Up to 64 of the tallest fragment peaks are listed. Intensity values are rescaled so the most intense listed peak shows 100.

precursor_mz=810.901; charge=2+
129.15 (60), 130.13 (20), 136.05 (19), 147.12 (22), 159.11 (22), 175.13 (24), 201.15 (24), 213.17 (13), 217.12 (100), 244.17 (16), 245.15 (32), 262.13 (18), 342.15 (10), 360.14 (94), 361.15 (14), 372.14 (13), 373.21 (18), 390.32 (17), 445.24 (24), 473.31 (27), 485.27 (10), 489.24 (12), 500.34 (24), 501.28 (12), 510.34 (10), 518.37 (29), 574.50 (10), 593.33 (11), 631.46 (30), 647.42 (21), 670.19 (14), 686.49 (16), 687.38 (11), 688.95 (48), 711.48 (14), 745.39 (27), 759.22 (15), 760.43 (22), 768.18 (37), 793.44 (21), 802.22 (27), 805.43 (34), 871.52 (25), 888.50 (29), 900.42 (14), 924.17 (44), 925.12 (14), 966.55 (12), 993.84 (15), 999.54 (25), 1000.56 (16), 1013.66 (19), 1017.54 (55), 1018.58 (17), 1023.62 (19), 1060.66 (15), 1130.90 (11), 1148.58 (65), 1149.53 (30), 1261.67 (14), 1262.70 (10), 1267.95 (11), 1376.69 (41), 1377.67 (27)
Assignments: y1 +K (147.12) | y2 +D (262.13) | y3 +Q (390.32) | y4 +K (518.37) | y5 +E (647.42) | y6 +L (760.43) | y7 +Q (888.50) | y8 +E (1017.54) | y9 +M (1148.58) | y10 +L (1261.67) | y10^2 (631.46) | y11 +D (1376.69) | y11^2 (688.95) | y12^2 +I (745.39) | b2 +MI (245.15) | b3 +D (360.14) | b4 +L (473.31) | y1-18 (129.15) | y2-18 (244.17) | y3-17 (373.21) | y7-17 (871.52) | y8-18 (999.54) | b3-18 (342.15) | a2 (217.12) | a4 (445.24) | y4-18 or y8-18^2 (500.34) | b3 13C (361.15) | y8-18 13C (1000.56) | y8 13C (1018.58) | y9 13C (1149.53) | y10 13C (1262.70) | y11 13C (1377.67)
Shortlist:
1) MIDLMEQLEKQDK (almost certain)
Mods: none
Molecular formula: C68H117N17O24S2
Monoisotopic mass: 1619.7899 Da
Share of listed intensity explained: 64%
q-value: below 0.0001
Protein: Unconventional myosin-Va (Myo5a, Q99104)
Position in protein: 1410-1422
Stretches of unproven order: none

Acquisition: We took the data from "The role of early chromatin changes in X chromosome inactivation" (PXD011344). This one is from Mus musculus. Sample conditions: strain: TX1072 female embryonic stem cell line or derived clone; material: embryonic stem cell nuclear extract; extract: anti-FLAG immunoprecipitation, on-bead digest. Proteins were subjected to digestion with trypsin. Which instrument and fragmentation? Orbitrap Fusion and HCD. Fragment tolerance: 0.5 m/z.